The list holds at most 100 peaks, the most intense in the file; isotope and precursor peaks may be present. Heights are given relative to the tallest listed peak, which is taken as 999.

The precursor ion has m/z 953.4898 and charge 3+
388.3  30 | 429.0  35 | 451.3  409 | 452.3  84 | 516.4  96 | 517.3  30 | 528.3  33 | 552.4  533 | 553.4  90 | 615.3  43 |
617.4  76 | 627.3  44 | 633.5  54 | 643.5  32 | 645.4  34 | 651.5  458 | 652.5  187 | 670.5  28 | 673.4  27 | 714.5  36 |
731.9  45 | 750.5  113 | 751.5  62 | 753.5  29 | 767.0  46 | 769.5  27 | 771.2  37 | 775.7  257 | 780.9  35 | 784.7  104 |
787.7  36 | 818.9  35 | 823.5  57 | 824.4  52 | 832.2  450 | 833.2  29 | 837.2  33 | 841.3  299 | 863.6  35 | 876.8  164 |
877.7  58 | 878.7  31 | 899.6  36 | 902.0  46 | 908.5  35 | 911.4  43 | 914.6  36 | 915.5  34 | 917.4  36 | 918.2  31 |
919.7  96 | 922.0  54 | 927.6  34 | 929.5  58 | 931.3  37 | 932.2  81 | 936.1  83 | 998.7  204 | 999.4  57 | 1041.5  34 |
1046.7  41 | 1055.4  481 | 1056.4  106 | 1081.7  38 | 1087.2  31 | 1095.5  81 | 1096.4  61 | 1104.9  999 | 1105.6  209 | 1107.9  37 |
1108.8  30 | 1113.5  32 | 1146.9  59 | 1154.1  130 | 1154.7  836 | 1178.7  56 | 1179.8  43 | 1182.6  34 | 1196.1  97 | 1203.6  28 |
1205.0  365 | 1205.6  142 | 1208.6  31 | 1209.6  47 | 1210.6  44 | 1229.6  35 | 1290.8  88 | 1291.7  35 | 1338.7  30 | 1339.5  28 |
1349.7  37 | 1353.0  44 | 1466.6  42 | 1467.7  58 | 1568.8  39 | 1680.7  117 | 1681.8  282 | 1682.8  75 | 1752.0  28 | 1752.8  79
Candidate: [+304.2071]-MSGEDEQQEQTIAEDLVVTK[+304.2071], secure
Mods: a TMTpro tag on the N-terminus and a TMTpro tag on K20 | Chemical formula: C108[13C]14H202N26[15N]4O45S | Theoretical neutral mass: 2857.4512 Da | Precursor mass error: -1.3 ppm | Explained intensity: 55% | Protein match: Proliferation-associated protein 2G4 (PA2G4, Q9UQ80) | Location: 1-20 | Residues whose order the peaks leave open: M1-Q8, E14-D15
Assignments: 451.3: y1 | 452.3: y1 M+1 | 552.4: y2 | 553.4: y2 M+1 | 633.5: y3-18 | 651.5: y3 | 652.5: y3 M+1 | 750.5: y4 | 751.5: y4 M+1 | 784.7: b11^2 | 832.2: b12-18^2 | 841.3: b12^2 | 863.6: y5 | 876.8: b13^2 | 932.2: b14-18^2 | 998.7: b15^2 | 1055.4: b16^2 | 1095.5: b17-18^2 | 1104.9: b17^2 | 1154.1: b18^2 | 1178.7: y8 | 1179.8: y8 M+1 | 1205.0: b19^2 | 1209.6: b8 | 1210.6: b8 M+1 | 1338.7: b9 | 1339.5: b9 M+1 | 1466.6: b10 | 1680.7: b12 | 1752.0: b13

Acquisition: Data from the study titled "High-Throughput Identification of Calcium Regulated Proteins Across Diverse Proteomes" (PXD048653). Organism(s): Homo sapiens. Sample details: strain: HEK293T; material: cell lysate, soluble fraction after heating; treatment: thermal gradient 42-62 °C (PISA); fraction: 3. Cleaved with trypsin. The measurements used Orbitrap Eclipse as the mass spectrometer and CID for fragmentation. Fragment masses are of low resolution, good to about 0.5 m/z.